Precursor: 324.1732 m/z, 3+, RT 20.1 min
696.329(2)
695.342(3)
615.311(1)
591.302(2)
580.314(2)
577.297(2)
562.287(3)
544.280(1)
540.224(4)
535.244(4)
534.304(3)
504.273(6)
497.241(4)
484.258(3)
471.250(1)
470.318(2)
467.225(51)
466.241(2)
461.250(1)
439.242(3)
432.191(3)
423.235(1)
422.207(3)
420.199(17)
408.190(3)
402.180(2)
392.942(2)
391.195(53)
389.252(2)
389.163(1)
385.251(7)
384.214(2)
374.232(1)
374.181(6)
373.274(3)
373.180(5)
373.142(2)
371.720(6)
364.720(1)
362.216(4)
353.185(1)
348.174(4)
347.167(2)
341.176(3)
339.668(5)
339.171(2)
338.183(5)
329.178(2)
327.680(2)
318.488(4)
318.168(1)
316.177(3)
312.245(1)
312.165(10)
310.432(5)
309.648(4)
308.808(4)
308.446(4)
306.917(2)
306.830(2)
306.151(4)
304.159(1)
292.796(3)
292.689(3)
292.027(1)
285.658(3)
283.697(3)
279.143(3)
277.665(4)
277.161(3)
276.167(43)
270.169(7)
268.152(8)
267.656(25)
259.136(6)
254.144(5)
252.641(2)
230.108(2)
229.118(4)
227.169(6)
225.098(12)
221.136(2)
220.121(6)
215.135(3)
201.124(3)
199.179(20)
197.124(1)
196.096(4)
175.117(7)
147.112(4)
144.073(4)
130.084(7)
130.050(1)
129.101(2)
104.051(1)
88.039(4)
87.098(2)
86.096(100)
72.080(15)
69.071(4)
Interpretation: SHLEIDTR 90%
Calculated monoisotopic mass: 969.4880 Da
Error: +10.1 ppm
Backbone bonds with an ion: 6 of 7
Protein: Ureidoglycolate hydrolase (L484_016363, W9QEA9)
Order not shown by the fragments: S1-H2
Assigned peaks: 86.10 immonium L/I | 87.10 immonium L/I isotope | 88.04 immonium D | 175.12 y1 | 201.12 int(ID-CO) | 225.10 b2 | 229.12 int(ID) | 252.64 y4^2 | 259.14 y2-NH3 | 276.17 y2 | 318.17 prec-H2O^3 | 318.49 prec-NH3^3 | 338.18 b3 | 339.17 b6-H2O^2 | 348.17 b6^2 | 373.18 y3-H2O | 391.20 y3 | 467.23 b4 | 504.27 y4 | 580.31 b5 | 615.31 y5-H2O | 695.34 b6

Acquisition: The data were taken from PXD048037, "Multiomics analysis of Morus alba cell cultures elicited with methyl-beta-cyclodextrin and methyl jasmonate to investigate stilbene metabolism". Species of origin: Morus alba. Sample conditions: material: suspension culture cells; extract: total protein, phenol extraction, tryptic digest; time: 48 h. The digestion used trypsin. MS instrument: 6550 iFunnel Q-TOF LC/MS | fragmentation: CID.